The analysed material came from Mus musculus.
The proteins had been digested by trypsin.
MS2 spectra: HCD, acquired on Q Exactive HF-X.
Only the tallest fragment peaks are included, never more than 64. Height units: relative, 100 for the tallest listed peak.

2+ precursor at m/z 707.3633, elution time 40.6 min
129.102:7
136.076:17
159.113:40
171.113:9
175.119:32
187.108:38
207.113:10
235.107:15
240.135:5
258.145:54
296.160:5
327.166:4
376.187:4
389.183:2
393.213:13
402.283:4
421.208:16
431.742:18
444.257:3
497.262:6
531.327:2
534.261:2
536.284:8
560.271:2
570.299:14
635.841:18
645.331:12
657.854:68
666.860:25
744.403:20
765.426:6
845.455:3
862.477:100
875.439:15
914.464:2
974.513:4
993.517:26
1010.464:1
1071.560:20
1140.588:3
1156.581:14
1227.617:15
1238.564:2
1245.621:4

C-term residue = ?
R, arginine.

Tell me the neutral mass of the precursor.
First m/z − 1.00728, then × 2: 1412.712 Da.

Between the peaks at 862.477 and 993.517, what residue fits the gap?
The gap is 131.040, which matches methionine (M), residue mass 131.040.

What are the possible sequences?
1. SVAYMPYAEVKR (99%)

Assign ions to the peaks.
imm(Y) at 136.076 | a2 at 159.113 | internal VA at 171.113 | y1 at 175.119 | b2 at 187.108 | internal AY-CO at 207.113 | internal AY at 235.107 | b3-H2O at 240.135 | b3 at 258.145 | a4 at 393.213 | y3 at 402.283 | b4 at 421.208 | y7++ at 431.742 | y8++ at 497.262 | y4 at 531.327 | internal PYAEV at 560.271 | y6 at 765.426 | y7-NH3 at 845.455 | y7 at 862.477 | y8 at 993.517 | y9 at 1156.581 | y10 at 1227.617